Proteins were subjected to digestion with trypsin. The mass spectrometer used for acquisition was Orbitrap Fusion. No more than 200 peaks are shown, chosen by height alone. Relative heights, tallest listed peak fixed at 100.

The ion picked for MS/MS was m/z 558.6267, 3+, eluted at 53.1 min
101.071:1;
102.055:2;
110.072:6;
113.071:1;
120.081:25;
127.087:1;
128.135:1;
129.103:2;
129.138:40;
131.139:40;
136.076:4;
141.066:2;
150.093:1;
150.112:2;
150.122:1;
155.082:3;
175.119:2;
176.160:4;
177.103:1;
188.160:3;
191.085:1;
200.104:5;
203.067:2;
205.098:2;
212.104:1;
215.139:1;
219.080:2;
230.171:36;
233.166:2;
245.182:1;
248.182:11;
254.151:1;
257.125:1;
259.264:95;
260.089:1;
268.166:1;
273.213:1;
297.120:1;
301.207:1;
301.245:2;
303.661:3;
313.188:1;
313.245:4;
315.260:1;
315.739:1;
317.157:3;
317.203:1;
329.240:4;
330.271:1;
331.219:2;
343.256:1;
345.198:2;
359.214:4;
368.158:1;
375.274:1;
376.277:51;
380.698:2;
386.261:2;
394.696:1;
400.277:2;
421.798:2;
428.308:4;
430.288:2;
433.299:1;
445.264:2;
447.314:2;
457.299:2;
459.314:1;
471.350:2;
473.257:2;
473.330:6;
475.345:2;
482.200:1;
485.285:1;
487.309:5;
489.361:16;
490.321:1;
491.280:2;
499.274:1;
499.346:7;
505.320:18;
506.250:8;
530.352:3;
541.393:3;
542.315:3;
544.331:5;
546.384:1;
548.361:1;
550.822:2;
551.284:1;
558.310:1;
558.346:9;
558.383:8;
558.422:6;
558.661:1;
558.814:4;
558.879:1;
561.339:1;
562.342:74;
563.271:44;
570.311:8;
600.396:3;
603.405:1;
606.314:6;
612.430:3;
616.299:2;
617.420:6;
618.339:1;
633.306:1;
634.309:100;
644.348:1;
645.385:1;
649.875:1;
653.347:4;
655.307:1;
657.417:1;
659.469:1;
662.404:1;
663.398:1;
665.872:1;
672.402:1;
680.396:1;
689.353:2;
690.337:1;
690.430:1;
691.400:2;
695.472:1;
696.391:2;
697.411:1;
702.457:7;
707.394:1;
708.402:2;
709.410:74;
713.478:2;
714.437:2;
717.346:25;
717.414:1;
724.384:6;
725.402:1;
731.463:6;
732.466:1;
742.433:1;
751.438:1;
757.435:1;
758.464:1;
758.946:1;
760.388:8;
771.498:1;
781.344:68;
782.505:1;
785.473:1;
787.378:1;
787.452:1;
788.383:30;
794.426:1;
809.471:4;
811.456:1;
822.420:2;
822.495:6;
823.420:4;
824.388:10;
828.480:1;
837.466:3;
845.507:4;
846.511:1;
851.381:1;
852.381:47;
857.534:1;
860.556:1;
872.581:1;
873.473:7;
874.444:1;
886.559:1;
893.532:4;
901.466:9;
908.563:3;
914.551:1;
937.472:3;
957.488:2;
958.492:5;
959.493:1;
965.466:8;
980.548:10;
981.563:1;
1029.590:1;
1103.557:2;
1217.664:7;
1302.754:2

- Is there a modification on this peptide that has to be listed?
  Yes; a TMT 6/10/11-plex tag on the N-terminus, oxidation on M2, oxidation on M5 and a TMT 6/10/11-plex tag on K11.

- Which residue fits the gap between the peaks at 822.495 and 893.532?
  The gap is 71.037, which matches alanine (A), residue mass 71.037.

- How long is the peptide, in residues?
  A total of 11 residues.

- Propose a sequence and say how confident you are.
  [+229.1629]-EM[+15.9949]GAM[+15.9949]ALFGEK[+229.1629]
ID confidence: almost certain, 99%
Also possible: none found

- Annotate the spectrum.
  634.31	b4
562.34	y3
709.41	y4
781.34	b5
376.28	y1
852.38	b6
563.27	b3
129.14	reporter ion
131.14	reporter ion
230.17	tag ion
788.38	b6-CH4SO
717.35	b5-CH4SO
120.08	F immonium
505.32	y2
824.39	a6
901.47	b7-CH4SO
506.25	b2
570.31	b4-CH4SO
965.47	b7
606.31	a4
822.50	y5
544.33	y3-H2O
487.31	y2-H2O
893.53	y6
359.21	b1
937.47	a7
102.06	E immonium
205.10	internal FG
331.22	a1
219.08	internal AM[+15.9949]
691.40	y4-H2O
616.30	b4-H2O
191.09	internal AM[+15.9949]-CO
499.27	b3-CH4SO
177.10	internal FG-CO
128.14	reporter ion

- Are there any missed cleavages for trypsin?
  Zero missed sites.

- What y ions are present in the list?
  y1, y2, y3, y4, y5 and y6.

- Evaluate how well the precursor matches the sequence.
  We calculate m/z 558.6263, so the error is +0.8 ppm.